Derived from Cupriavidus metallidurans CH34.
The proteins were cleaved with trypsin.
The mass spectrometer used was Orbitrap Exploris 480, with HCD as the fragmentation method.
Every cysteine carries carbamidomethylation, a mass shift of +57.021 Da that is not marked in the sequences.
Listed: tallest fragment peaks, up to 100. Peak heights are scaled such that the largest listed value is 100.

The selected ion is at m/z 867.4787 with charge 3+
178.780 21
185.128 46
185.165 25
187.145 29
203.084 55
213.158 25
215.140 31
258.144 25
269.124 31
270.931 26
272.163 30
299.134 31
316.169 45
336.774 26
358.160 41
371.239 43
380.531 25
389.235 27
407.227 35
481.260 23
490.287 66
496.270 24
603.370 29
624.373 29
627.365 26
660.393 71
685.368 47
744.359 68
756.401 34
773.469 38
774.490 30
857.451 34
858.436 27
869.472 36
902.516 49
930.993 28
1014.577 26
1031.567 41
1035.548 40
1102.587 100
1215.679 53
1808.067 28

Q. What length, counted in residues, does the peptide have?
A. Residues: 25.

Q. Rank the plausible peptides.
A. AMLEDIAILTGGTVIAEEIGLTLEK
Confidence in the match: 99%

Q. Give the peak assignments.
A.
185.128  internal-IA
185.165  internal-VI-28
187.145  internal-LT-28
203.084  b2
213.158  internal-VI
215.140  internal-LT
258.144  y2-18
316.169  b3
358.160  internal-LED
389.235  y3
490.287  y4
603.370  y5
660.393  y6
744.359  b7
773.469  y7
857.451  b8
902.516  y8
1031.567  y9
1102.587  y10
1215.679  y11

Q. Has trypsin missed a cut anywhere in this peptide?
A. Missed sites: 0.

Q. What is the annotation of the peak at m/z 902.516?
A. It is y8 at m/z 902.516: the last 8 residues (EIGLTLEK), charge 1+.

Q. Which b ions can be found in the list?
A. b2, b3, b7 and b8.

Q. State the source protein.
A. Chaperonin GroEL (groEL, Q1LQS4), residues 287 to 311.